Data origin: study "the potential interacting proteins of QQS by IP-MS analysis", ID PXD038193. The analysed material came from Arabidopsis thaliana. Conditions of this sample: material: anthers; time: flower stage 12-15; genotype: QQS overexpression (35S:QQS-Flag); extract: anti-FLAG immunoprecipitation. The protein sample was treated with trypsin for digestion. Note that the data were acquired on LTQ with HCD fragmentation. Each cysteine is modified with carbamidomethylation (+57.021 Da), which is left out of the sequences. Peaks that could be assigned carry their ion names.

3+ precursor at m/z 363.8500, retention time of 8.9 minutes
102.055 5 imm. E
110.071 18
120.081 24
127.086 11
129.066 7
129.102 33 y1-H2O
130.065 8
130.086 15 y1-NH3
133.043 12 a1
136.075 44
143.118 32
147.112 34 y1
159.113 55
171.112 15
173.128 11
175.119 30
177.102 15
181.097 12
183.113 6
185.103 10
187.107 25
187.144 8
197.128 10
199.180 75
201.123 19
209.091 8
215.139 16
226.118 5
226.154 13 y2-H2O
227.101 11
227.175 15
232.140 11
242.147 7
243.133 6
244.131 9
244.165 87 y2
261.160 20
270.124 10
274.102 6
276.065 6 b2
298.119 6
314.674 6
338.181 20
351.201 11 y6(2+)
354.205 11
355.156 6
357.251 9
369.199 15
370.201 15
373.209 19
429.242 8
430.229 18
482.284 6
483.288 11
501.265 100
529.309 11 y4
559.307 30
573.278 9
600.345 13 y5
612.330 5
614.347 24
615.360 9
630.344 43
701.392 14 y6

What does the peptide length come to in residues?
Its length is 9 residues.

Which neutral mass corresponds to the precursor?
The expression (m/z − 1.00728) × 3 evaluates to 1088.528 Da.

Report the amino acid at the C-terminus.
Lysine (K).

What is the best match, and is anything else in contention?
CDITAERPK
Confidence in the match: confident, 98%

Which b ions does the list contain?
b2.

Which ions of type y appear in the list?
y1, y2, y4, y5 and y6.

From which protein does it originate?
Glutathione S-transferase L3 (GSTL3, Q9LZ06), residues 194 to 202 (not unique: other genes encoding it, 2).